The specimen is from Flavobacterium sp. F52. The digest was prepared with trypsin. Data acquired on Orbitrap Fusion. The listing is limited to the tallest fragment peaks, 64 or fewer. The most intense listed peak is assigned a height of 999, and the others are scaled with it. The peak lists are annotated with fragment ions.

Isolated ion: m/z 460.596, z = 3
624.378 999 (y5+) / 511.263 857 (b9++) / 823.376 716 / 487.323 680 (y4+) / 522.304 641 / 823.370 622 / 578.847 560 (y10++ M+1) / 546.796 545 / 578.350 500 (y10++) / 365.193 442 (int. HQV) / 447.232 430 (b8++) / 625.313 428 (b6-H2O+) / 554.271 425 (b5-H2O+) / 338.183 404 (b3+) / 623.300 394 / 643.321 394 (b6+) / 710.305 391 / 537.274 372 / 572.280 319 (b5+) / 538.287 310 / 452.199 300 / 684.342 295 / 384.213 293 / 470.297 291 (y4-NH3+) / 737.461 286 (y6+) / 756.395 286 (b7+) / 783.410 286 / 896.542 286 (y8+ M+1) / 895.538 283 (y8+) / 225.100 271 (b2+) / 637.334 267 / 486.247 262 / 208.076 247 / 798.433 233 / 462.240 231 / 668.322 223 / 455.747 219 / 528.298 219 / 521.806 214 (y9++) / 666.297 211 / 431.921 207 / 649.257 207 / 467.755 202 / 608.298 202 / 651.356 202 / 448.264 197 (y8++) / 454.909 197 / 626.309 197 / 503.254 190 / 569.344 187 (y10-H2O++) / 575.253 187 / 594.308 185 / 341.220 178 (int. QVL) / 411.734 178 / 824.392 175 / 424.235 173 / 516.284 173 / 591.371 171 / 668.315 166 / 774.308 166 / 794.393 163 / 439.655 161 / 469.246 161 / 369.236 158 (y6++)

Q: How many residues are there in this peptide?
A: The peptide is 12 residues long.

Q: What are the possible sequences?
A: SHLFSALHQVLK, probability 0.99

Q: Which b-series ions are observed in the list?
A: b2, b3, b5, b6, b7, b8 and b9.

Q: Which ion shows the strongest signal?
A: m/z 624.378 is labelled y5+, which refers to the last 5 residues (HQVLK), charge 1+.

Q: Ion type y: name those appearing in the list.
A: y4, y5, y6, y8, y9 and y10.